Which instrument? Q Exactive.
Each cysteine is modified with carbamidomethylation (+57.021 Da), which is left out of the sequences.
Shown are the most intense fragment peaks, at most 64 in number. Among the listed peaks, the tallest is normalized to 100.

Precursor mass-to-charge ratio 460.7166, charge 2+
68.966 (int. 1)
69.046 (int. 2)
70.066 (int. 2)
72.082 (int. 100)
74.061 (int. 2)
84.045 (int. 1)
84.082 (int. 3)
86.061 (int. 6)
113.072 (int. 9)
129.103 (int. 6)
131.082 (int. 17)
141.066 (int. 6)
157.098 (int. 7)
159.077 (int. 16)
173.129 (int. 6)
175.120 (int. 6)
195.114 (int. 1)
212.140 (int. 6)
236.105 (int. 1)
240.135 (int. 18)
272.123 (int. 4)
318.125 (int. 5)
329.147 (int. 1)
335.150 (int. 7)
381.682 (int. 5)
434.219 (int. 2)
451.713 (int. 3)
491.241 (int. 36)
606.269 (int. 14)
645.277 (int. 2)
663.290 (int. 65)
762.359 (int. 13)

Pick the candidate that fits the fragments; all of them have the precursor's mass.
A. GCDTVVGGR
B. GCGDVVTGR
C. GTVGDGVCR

C fits best. How many b and y ions does each candidate match? 1 for A, 1 for B and 9 for C.

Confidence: very strong, 99%
Assignments: y(1) 175.12, y(2) 335.15, y(3) 434.22, y(4) 491.24, y(5) 606.27, y(6) 663.29, y(7) 762.36, y(7)++ 381.68, b(2) 159.08, y(2)-NH3 318.13, y(6)-H2O 645.28, b(2)-H2O 141.07, b(3)-H2O 240.14, a(2) 131.08, prec-H2O++ 451.71, internal VG-CO 129.10, internal VG 157.10, internal VGD 272.12, internal VGDG 329.15, immonium V 72.08, immonium T 74.06